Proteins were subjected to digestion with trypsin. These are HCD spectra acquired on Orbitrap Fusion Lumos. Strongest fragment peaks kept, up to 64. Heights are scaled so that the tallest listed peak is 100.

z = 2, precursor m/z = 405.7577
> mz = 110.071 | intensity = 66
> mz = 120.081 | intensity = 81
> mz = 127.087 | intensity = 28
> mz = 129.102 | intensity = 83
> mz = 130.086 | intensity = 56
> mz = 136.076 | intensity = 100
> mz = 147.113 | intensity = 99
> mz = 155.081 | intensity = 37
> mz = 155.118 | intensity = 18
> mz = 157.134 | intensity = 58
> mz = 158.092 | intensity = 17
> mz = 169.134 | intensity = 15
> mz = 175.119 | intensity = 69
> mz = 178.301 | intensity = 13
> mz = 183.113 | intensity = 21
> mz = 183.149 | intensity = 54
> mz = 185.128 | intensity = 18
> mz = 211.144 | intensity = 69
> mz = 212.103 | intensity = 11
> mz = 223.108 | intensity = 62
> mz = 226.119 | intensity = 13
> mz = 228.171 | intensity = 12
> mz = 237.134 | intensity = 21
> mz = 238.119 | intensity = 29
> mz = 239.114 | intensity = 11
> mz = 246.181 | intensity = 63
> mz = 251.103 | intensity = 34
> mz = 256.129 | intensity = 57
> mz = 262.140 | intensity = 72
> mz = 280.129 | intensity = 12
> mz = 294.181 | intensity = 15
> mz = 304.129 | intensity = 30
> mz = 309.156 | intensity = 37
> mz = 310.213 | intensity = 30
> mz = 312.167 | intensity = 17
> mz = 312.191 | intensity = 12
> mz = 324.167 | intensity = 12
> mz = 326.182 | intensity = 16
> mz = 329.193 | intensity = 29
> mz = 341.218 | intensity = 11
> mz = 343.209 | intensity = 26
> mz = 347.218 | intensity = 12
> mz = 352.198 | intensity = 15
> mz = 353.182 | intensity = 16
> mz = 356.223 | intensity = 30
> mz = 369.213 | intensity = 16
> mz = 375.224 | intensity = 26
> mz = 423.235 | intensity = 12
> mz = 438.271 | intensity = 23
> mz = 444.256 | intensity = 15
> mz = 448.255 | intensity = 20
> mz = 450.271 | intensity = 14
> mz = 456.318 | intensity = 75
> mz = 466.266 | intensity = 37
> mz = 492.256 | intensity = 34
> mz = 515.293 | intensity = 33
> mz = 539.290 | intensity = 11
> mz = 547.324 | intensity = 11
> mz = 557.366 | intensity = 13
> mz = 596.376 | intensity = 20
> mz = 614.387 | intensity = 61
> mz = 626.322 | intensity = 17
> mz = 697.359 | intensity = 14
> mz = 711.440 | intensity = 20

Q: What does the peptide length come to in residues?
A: Its length is 8 residues.

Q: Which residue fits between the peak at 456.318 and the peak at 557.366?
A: The difference is 101.048, which corresponds to threonine (T), residue mass 101.048.

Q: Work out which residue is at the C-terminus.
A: Lysine (K)

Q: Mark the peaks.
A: 147.113 [y1 +K], 246.181 [y2 +V], 456.318 [y4 +PI], 557.366 [y5 +T], 614.387 [y6 +G], 711.440 [y7 +P], 356.223 [y7++], 129.102 [y1-H2O], 130.086 [y1-NH3], 228.171 [y2-H2O], 596.376 [y6-H2O], 347.218 [y7-H2O++], 547.324 [b6-H2O], 169.134 [a2], 238.119 [internal PGT-H2O], 256.129 [internal PGT], 294.181 [internal TPI-H2O], 310.213 [internal PIV], 312.191 [internal TPI], 353.182 [internal PGTP], 369.213 [internal GTPI], 466.266 [internal PGTPI]

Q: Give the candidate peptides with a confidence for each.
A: VPGTPIVK
Probability correct: 0.99
Could also be: n/a